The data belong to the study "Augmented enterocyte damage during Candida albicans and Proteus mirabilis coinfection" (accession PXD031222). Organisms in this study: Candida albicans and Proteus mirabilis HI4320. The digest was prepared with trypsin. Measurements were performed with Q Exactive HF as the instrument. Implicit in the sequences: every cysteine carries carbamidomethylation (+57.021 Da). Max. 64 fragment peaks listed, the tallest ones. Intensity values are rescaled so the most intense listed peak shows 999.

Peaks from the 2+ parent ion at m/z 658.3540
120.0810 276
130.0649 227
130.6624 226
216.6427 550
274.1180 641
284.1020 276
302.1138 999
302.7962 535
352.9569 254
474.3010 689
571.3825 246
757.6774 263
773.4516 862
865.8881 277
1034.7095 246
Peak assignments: y4 at 474.30; y7 at 773.45; b2 at 302.11; b2-18 at 284.10; a2 at 274.12
Candidates:
* DWLQAIDSVIR (90%)
Modifications: none
Elemental formula: C59H94N16O18
Theoretical neutral mass: 1314.6932 Da
Mass error: +0.2 ppm
Backbone bonds with an ion: 3 of 10
Protein: Pyruvate dehydrogenase E1 component (aceE, B4F0Y8)
Species: Proteus mirabilis
Observed mass: 1314.693 Da
Order not fixed by the main ion series: D1-W2, L3-Q4, A5-D7, S8-R11